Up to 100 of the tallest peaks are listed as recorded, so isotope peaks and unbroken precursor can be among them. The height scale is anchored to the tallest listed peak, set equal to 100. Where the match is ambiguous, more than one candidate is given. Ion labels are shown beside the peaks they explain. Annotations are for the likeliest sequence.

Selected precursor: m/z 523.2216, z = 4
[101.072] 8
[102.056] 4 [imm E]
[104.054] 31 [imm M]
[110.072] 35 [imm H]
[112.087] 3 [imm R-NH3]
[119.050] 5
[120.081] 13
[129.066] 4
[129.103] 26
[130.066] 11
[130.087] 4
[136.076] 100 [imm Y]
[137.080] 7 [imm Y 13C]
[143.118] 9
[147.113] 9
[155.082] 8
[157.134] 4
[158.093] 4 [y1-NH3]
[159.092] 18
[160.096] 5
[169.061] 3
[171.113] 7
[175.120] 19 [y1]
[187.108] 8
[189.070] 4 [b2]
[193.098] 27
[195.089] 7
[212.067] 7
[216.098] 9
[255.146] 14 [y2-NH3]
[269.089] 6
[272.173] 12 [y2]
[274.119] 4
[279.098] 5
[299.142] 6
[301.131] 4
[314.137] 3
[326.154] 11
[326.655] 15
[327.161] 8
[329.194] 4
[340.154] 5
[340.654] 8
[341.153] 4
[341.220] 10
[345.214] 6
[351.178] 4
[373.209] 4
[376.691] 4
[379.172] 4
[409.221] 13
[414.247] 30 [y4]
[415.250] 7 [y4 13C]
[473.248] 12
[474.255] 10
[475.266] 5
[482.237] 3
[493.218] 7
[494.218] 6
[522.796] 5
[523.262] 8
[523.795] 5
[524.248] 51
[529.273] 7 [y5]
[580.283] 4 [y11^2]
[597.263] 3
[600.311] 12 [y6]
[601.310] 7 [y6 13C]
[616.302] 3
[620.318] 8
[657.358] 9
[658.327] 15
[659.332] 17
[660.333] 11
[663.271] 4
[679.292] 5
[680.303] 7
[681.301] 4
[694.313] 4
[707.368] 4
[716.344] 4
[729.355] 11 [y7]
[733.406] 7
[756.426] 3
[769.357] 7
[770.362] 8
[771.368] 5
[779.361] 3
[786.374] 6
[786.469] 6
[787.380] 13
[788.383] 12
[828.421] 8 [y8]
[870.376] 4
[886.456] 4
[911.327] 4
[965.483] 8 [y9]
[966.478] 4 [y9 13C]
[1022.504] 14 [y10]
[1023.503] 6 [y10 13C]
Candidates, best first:
  MGYYDDDAHGHVEADAAPR, firm
Molecular formula: C88H124N26O32S; Theoretical neutral mass: 2088.8596 Da; Matched intensity: 36%; Backbone bonds with an ion: 11 of 18; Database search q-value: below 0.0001; From protein: Woronin body major protein (hex-1, P87252); Protein positions: 1-19

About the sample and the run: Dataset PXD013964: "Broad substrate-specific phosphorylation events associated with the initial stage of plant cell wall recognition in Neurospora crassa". The specimen is from Neurospora crassa. The sample: strain: FGSC 2489; genotype: wild type; medium: Vogel's salts, pre-grown on 2% sucrose; treatment: cellobiose; dose: 0.5%; time: 2 minute. The peptides result from digestion with trypsin. Run on Q Exactive.